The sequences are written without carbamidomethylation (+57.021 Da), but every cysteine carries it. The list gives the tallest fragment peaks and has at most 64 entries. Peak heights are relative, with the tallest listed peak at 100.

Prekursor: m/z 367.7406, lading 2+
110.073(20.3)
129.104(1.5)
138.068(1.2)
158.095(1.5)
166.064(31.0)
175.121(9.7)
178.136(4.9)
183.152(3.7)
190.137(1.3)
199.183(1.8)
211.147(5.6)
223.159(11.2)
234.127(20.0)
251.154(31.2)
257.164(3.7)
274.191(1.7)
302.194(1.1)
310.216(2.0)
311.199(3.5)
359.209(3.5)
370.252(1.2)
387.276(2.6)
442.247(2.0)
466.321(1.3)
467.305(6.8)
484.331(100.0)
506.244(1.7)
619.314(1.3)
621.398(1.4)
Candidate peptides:
- IHPLVR (prob. 50%)
- IHPIVR (prob. 50%)
Leucine and isoleucine cannot be told apart here.
Observed mass: 733.467 Da
Identified fragments for the leading candidate:
110.073: immonium H
158.095: y1-NH3+
175.121: y1+
183.152: PL-CO internal
211.147: PL internal
223.159: a2+
251.154: b2+
257.164: y2-NH3+
274.191: y2+
310.216: PLV internal
311.199: y5++
370.252: y3-NH3+
387.276: y3+
466.321: y4-H2O+
467.305: y4-NH3+
484.331: y4+
621.398: y5+

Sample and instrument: Sample from Homo sapiens. Ion dissociation was performed by HCD.